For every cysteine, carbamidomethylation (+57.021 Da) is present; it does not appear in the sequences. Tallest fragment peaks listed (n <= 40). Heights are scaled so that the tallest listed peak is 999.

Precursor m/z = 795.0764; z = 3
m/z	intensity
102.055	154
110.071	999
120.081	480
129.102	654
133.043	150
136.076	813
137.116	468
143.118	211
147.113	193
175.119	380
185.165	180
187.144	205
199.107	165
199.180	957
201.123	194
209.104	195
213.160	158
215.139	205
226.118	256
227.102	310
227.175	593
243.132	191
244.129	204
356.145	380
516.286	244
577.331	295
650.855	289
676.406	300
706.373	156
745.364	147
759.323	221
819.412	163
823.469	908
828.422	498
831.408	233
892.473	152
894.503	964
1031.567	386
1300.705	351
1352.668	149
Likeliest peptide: LLEEDKPEEPTAHAFVSTLTR
Est. probability: 0.99
Other possibilities: none found
Chemical formula: C105H167N27O36 | Mass error: +0.3 ppm | Backbone bonds with an ion: 10 of 20 | Protein match: Fatty acid synthase (FASN, P49327) | Protein positions: 1518-1538 | Precursor neutral mass: 2382.207 Da | Stretches of unproven order: E3-D5, P7-E9, P10-A12, S17-T20
Peaks accounted for:
102.055	154	imm E
110.071	999	imm H
120.081	480	imm F
129.102	654	?
133.043	150	?
136.076	813	?
137.116	468	?
143.118	211	?
147.113	193	?
175.119	380	y1
185.165	180	?
187.144	205	TL-CO internal
199.107	165	PT internal
199.180	957	a2
201.123	194	?
209.104	195	AH internal
213.160	158	?
215.139	205	TL internal
226.118	256	?
227.102	310	PE internal
227.175	593	b2
243.132	191	LE internal
244.129	204	DK internal
356.145	380	PEE internal
516.286	244	y9++
577.331	295	y5
650.855	289	y12++
676.406	300	y6
706.373	156	y13-H2O++
745.364	147	b13++
759.323	221	?
819.412	163	y15-H2O++
823.469	908	y7
828.422	498	y15++
831.408	233	?
892.473	152	y16++
894.503	964	y8
1031.567	386	y9
1300.705	351	y12
1352.668	149	b12

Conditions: Sample species: Homo sapiens. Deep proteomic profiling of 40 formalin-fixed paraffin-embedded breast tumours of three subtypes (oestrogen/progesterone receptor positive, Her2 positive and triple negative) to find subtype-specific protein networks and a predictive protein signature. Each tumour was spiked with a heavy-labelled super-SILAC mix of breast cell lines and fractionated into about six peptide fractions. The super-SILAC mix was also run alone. The sample: material: breast tumour tissue (FFPE) spiked with super-SILAC mix. The spectra were recorded with HCD fragmentation.